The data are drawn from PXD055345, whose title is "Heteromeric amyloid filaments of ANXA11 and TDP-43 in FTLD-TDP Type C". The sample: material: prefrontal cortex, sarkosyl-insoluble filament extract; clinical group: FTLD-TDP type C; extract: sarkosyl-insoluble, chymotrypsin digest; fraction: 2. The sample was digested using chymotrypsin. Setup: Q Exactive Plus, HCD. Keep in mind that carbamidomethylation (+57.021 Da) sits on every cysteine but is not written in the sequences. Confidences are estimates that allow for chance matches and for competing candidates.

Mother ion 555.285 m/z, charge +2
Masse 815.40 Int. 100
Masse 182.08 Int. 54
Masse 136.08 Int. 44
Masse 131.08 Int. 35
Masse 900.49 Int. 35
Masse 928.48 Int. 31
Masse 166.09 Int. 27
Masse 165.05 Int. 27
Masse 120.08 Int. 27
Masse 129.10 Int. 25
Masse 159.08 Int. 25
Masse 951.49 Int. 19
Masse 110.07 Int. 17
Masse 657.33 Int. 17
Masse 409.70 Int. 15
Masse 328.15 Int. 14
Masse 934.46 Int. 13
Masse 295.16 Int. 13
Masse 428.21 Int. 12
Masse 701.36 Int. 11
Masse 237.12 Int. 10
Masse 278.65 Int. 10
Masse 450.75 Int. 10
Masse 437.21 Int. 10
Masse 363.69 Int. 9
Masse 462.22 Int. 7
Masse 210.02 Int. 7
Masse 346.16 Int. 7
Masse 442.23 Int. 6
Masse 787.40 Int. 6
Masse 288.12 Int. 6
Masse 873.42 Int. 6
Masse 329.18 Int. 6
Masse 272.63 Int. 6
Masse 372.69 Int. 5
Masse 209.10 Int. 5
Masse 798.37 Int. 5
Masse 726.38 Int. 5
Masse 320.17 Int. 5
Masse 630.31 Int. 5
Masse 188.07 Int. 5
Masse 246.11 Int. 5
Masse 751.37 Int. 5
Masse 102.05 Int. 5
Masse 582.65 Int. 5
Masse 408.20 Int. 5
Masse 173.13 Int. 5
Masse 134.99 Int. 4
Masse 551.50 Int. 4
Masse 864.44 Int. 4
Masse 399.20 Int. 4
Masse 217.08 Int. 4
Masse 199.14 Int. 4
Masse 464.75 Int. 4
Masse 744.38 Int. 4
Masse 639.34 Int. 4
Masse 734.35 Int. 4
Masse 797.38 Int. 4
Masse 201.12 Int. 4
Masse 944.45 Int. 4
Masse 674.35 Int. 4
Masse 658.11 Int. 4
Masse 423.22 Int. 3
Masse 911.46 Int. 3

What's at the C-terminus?
Tyrosine (Y).

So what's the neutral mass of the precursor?
First m/z − 1.00728, then × 2: 1108.555 Da.

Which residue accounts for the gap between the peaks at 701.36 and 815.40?
The residue mass of asparagine (N) is 114.04, which matches the gap of 114.04.

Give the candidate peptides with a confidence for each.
{"SASIRDANLY": 0.99}

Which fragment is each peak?
131.08: a2, 136.08: imm(Y), 159.08: b2, 173.13: int. SI-28, 182.08: y1, 201.12: int. SI, 246.11: b3, 295.16: y2, 399.20: b8-18^2, 408.20: b8^2, 464.75: b9^2, 630.31: b6, 701.36: b7, 734.35: y6-17, 751.37: y6, 787.40: a8, 797.38: b8-18, 798.37: b8-17, 815.40: b8, 864.44: y7, 900.49: a9, 911.46: b9-17, 928.48: b9, 934.46: y8-17, 951.49: y8

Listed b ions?
b2, b3, b6, b7, b8 and b9.

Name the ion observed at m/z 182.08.
m/z 182.08 is labelled y1, which refers to the last residue (Y), charge 1+.